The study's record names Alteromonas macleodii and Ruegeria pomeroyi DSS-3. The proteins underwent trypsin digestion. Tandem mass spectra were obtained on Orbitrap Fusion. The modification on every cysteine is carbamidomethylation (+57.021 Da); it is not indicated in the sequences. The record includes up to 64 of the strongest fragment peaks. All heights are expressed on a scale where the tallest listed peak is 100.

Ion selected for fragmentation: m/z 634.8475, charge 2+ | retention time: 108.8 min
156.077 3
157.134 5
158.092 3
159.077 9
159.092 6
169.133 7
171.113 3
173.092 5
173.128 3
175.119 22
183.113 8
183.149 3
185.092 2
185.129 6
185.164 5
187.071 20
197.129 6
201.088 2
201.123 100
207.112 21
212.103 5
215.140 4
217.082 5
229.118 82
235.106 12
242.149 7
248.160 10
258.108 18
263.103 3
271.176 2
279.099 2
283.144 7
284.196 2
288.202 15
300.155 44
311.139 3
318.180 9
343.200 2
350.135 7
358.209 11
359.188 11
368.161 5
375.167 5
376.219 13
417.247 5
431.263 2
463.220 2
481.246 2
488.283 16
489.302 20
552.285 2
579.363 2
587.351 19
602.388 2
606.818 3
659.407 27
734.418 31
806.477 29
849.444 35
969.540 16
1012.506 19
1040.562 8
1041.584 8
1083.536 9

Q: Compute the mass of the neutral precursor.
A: With 1.00728 as the proton mass, (m/z − 1.00728) × 2 = 1267.680 Da.

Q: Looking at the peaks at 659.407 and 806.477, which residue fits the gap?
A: The observed gap, 147.070, agrees with the residue mass of phenylalanine (F), 147.068.

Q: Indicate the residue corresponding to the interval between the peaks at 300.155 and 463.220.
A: The difference is 163.065, which corresponds to tyrosine (Y), residue mass 163.063.

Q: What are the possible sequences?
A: DLAYFGIIQTK [0.99]

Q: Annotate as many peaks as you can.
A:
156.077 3 ?
157.134 5 internal LA-CO
158.092 3 ?
159.077 9 ?
159.092 6 ?
169.133 7 ?
171.113 3 internal GI
173.092 5 ?
173.128 3 ?
175.119 22 ?
183.113 8 ?
183.149 3 ?
185.092 2 ?
185.129 6 internal LA
185.164 5 ?
187.071 20 ?
197.129 6 ?
201.088 2 ?
201.123 100 a2
207.112 21 internal AY-CO
212.103 5 ?
215.140 4 ?
217.082 5 ?
229.118 82 b2
235.106 12 internal AY
242.149 7 internal IQ
248.160 10 y2
258.108 18 ?
263.103 3 ?
271.176 2 ?
279.099 2 ?
283.144 7 internal YF-CO
284.196 2 internal GII
288.202 15 ?
300.155 44 b3
311.139 3 internal YF
318.180 9 internal FGI
343.200 2 internal IQT
350.135 7 ?
358.209 11 y3-H2O
359.188 11 y3-NH3
368.161 5 internal YFG
375.167 5 ?
376.219 13 y3
417.247 5 ?
431.263 2 internal FGII
463.220 2 b4
481.246 2 internal YFGI
488.283 16 ?
489.302 20 y4
552.285 2 ?
579.363 2 ?
587.351 19 ?
602.388 2 y5
606.818 3 ?
659.407 27 y6
734.418 31 ?
806.477 29 y7
849.444 35 ?
969.540 16 y8
1012.506 19 ?
1040.562 8 ?
1041.584 8 ?
1083.536 9 ?
Apparently also in the isolation window: ADAYDFVAELR, 2+, precursor 635.31. Ions: y1 at 175.12, b2 at 187.07, b3 at 258.11, y2 at 288.20, y3 at 417.25, y4 at 488.28, y5 at 587.35, y6 at 734.42, y7 at 849.44, y8 at 1012.51